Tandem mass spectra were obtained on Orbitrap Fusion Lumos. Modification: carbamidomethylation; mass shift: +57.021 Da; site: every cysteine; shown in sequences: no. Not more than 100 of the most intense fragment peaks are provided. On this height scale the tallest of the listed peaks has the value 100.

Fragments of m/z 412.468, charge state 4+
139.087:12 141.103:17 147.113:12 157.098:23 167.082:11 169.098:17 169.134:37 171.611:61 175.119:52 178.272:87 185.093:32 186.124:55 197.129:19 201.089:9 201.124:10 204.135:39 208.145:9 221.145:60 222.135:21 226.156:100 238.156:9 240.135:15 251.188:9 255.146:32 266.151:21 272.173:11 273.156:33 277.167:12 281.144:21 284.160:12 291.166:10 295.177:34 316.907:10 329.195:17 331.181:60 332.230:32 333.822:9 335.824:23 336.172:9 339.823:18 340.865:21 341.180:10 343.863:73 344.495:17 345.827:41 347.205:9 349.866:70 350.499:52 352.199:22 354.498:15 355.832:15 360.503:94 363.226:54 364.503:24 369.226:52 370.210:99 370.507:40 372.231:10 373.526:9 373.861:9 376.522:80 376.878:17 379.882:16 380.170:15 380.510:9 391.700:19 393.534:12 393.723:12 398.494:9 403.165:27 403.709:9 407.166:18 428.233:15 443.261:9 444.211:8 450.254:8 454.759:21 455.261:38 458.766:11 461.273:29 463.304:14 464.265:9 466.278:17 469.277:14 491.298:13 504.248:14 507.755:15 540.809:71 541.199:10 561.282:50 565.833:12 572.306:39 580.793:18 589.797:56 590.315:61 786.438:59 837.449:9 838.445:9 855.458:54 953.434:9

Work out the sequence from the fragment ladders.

The precursor sits at m/z 412.468 with charge 4+, so the neutral mass is 1645.843 Da.

y-ion series, C-terminus onward, starting at 19.018 (water plus a proton):
y1 147.113: +128.095 = K
y2 204.135: +57.022 = G
y3 332.230: +128.095 = K
y4 461.273: +129.043 = E
y5 590.315: +129.042 = E
y7 786.438: +196.123 = tentatively P + V, order unknown
y8 953.434: +166.996 = S(+79.97)
From the last y ion to the whole peptide (MH+): 693.42 = a stretch of undetermined residues

The b series goes from the N-terminus, and its starting value is a proton (1.007):
b2 186.124: +185.117 = tentatively G + K, order unknown
b3 273.156: +87.032 = S
b4 370.210: +97.054 = P
b5 469.277: +99.067 = V

Given the precursor mass, the b ion at 469.277 and the y ion at 953.434 break bonds that are 225.15 apart: tentatively K + P, order unknown

Reading, N- to C-terminus: <185.117>SPV<225.15>S[+79.9663]<196.123>EEKGK (unresolved stretches are given as masses).

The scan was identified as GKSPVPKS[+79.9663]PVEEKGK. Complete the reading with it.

185.117: GK, 185.116 by calculation
225.15: PK, 225.148 by calculation
196.123: PV, 196.121 by calculation
The peptide's calculated mass is 1645.844 Da.

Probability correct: 99%
What each peak is: 147.113 y1, 169.098 b2-NH3, 186.124 b2, 204.135 y2, 222.135 y4-H2O^2, 255.146 b3-H2O, 266.151 internal SPV-H2O, 273.156 b3, 284.160 internal SPV, 332.230 y3, 352.199 b4-H2O, 370.210 b4, 393.534 y10^3, 393.723 y7^2, 428.233 y8-H3PO4^2, 443.261 y4-H2O, 444.211 internal EEKG, 461.273 y4, 469.277 b5, 540.809 y10-H3PO4^2, 572.306 y5-H2O, 580.793 y10-H2O^2, 589.797 y10^2, 590.315 y5, 786.438 y7, 855.458 y8-H3PO4, 953.434 y8